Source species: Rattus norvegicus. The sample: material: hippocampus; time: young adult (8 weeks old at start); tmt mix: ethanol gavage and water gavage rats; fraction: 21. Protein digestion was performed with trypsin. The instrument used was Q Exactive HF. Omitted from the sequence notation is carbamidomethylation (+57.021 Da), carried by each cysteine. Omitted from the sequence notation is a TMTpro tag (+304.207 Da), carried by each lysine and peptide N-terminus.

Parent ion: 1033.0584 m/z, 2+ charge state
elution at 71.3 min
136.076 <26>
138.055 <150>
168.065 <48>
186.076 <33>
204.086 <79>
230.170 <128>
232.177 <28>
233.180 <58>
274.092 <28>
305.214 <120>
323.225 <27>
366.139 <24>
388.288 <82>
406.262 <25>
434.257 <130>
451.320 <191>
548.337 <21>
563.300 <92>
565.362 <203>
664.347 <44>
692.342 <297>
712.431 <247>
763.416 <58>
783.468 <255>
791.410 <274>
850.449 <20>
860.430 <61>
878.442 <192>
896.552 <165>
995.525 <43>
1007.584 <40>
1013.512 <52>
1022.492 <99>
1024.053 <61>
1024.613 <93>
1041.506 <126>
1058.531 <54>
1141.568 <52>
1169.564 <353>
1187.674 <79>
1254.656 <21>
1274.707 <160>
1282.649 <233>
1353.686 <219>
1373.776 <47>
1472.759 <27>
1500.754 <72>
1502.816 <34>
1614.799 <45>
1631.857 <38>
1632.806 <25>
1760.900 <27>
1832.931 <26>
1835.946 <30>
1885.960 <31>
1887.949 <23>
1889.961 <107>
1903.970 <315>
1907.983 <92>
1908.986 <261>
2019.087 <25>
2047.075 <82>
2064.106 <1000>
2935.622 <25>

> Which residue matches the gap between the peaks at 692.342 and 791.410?
The separation is 99.068, consistent with valine (V) at residue mass 99.068.

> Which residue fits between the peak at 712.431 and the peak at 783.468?
The separation is 71.037, consistent with alanine (A) at residue mass 71.037.

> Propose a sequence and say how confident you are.
EEEVSYQLAFNK (prob. 0.99)

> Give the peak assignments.
  136.076 immonium Y
  305.214 tag ion
  406.262 a1
  434.257 b1
  451.320 y1
  548.337 y2-NH3
  563.300 b2
  565.362 y2
  664.347 a3
  692.342 b3
  712.431 y3
  763.416 a4
  783.468 y4
  791.410 b4
  850.449 a5
  860.430 b5-H2O
  878.442 b5
  896.552 y5
  1007.584 y6-NH3
  1013.512 a6
  1024.053 prec-H2O 2+
  1024.613 y6
  1041.506 b6
  1141.568 a7
  1169.564 b7
  1187.674 y7
  1254.656 a8
  1274.707 y8
  1282.649 b8
  1353.686 b9
  1373.776 y9
  1472.759 a10
  1500.754 b10
  1502.816 y10
  1614.799 b11
  1631.857 y11

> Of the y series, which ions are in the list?
y1, y2, y3, y4, y5, y6, y7, y8, y9, y10 and y11.

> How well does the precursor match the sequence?
Calculation gives m/z 1033.0585, hence an error of -0.1 ppm.